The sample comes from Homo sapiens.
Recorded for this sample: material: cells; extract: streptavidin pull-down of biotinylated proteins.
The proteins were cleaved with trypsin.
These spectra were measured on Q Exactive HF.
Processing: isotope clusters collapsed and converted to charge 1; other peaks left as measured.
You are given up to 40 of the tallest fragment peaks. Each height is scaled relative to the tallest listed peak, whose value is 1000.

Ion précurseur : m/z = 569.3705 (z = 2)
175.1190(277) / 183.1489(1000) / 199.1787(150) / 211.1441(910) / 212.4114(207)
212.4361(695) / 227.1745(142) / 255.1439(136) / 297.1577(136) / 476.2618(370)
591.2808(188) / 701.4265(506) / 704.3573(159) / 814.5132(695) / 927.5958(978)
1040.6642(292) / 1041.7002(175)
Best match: PLLLNSVLLR - very high
Modifications: none
Calculated mass: 1136.7281 Da
Mass error: -1.5 ppm
Share of listed intensity explained: 71%
Taxon: Homo sapiens
Order not fixed by the main ion series: N5-L9
Fragment matches:
175.1190(277) = y1 / 183.1489(1000) = a2 / 199.1787(150) = internal LL-CO / 211.1441(910) = b2 / 212.4114(207) = n/a
212.4361(695) = n/a / 227.1745(142) = internal LL / 255.1439(136) = n/a / 297.1577(136) = n/a / 476.2618(370) = n/a
591.2808(188) = n/a / 701.4265(506) = y6 / 704.3573(159) = n/a / 814.5132(695) = y7 / 927.5958(978) = y8
1040.6642(292) = y9 / 1041.7002(175) = n/a